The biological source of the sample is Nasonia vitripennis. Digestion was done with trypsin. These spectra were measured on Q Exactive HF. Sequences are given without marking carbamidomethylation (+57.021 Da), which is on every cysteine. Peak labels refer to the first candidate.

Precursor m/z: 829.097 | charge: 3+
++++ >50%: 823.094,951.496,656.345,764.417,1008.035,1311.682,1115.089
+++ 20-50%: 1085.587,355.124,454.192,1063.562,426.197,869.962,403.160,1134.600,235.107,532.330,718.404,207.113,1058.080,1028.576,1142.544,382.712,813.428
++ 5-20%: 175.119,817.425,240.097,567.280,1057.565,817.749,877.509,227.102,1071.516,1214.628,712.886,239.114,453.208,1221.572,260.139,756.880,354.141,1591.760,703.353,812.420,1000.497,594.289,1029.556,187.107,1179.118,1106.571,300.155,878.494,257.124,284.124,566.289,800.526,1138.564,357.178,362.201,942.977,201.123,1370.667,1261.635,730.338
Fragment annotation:
m/z 175.12: y1
m/z 239.11: b2-H2O
m/z 240.10: b2-NH3
m/z 257.12: b2
m/z 300.16: internal GEL
m/z 354.14: b3-H2O
m/z 355.12: b3-NH3
m/z 382.71: y6²⁺
m/z 453.21: b4-H2O
m/z 454.19: b4-NH3
m/z 566.29: b5-H2O
m/z 567.28: b5-NH3
m/z 730.34: b6-NH3
m/z 756.88: y13²⁺
m/z 764.42: y6
m/z 813.43: y14²⁺
m/z 823.09: precursor-H2O³⁺
m/z 869.96: y15²⁺
m/z 877.51: y7
m/z 942.98: y16-NH3²⁺
m/z 951.50: y16²⁺
m/z 1008.04: y17²⁺
m/z 1057.57: y18²⁺
m/z 1063.56: y9
m/z 1115.09: y19²⁺
m/z 1134.60: y10
m/z 1179.12: y20²⁺
m/z 1221.57: b10-NH3
m/z 1591.76: b14-NH3
Possible sequences:
- QQDVIYLLENIAGELPNQHLR, carrying a sodium ion in place of a proton (+21.982 Da) at an undetermined site (confidence 0.90)
Source protein: Uncharacterized protein (A0A7M7G0T6)
Precursor neutral mass: 2484.269 Da